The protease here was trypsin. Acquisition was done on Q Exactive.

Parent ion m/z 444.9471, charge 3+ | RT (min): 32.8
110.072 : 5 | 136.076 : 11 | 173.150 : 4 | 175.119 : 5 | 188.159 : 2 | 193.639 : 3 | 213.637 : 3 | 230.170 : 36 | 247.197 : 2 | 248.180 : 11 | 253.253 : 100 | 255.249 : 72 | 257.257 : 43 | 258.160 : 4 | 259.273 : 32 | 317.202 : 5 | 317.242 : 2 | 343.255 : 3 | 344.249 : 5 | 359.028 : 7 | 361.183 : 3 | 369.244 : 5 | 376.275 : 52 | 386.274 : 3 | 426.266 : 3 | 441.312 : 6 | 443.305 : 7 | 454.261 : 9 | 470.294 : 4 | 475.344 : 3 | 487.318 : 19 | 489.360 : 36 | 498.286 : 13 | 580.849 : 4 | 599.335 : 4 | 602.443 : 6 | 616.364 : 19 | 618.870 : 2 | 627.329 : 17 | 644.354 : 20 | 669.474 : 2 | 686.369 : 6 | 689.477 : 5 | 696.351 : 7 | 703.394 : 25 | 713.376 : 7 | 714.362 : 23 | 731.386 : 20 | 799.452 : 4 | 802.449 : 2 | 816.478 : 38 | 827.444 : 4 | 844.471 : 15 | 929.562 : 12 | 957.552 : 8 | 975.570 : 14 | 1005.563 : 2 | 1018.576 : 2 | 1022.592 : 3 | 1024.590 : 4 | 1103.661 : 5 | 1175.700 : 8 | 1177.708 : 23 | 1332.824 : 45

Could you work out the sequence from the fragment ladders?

The neutral mass of the precursor (m/z 444.9471, 3+) is 1331.819 Da.

The y series goes from the C-terminus, and its starting value is water plus a proton (19.018):
y1 376.275: +357.257 = K(+229.16)
y2 489.360: +113.085 = L/I
y3 602.443: +113.083 = L/I
y4 689.477: +87.034 = S
MH+ exceeds the last y ion by 643.35, corresponding to a stretch that the mass alone does not identify

b ladder, read from the N-terminal end, beginning with a proton (1.007):
b1 386.274: +385.267 = R with the terminal +229.16
b3 644.354: +258.080 = possibly E + E
b4 731.386: +87.032 = S
b5 844.471: +113.085 = L/I
b6 957.552: +113.081 = L/I
Subtracting water and the last b ion from MH+: 357.26 = K(+229.16)

What the steps support is (tmt)-R[258.080]SLLK(tmt); they leave the rest open. Mass does not tell L from I, so L stands for either.

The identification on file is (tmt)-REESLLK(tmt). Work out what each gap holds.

258.080 = EE (calculated 258.085)
Calculated mass 1331.818 Da; observed 1331.819 Da.

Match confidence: 99%
Marked peaks: [(193.639, "b1^2"), (230.170, "intact tag"), (258.160, "b2^2"), (376.275, "y1"), (386.274, "b1"), (487.318, "a2"), (489.360, "y2"), (498.286, "b2-17"), (602.443, "y3"), (616.364, "a3"), (627.329, "b3-17"), (644.354, "b3"), (689.477, "y4"), (703.394, "a4"), (713.376, "b4-18"), (714.362, "b4-17"), (731.386, "b4"), (816.478, "a5"), (827.444, "b5-17"), (844.471, "b5"), (929.562, "y6-18"), (957.552, "b6"), (1332.824, "prec")]